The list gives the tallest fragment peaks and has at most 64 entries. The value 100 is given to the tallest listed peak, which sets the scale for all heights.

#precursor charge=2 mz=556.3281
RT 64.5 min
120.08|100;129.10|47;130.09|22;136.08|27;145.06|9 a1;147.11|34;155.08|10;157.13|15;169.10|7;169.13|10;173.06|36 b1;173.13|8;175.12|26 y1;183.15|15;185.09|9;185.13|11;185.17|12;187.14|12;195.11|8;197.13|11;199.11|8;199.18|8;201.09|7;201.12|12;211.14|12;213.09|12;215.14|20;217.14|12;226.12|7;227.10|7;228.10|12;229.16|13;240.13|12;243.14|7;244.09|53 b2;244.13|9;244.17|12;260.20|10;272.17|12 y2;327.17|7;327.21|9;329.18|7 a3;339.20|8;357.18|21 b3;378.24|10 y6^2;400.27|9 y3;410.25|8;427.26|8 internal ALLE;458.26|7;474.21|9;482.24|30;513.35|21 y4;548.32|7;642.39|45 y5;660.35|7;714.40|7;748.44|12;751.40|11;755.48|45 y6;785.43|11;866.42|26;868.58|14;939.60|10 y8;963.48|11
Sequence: (carb)-EALLEIKPR
Probability: 90%
Other contenders: none in contention
Modified residues: carbamylation on the N-terminus | Cleavages seen: 8 of 8 | Residues the ladder does not order: none

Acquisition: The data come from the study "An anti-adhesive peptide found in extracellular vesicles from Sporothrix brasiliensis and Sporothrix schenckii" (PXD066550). The specimen is from Sporothrix sp. The peptides come from proteins digested with trypsin. Tandem mass spectra were obtained on Orbitrap Exploris 480 by means of HCD fragmentation.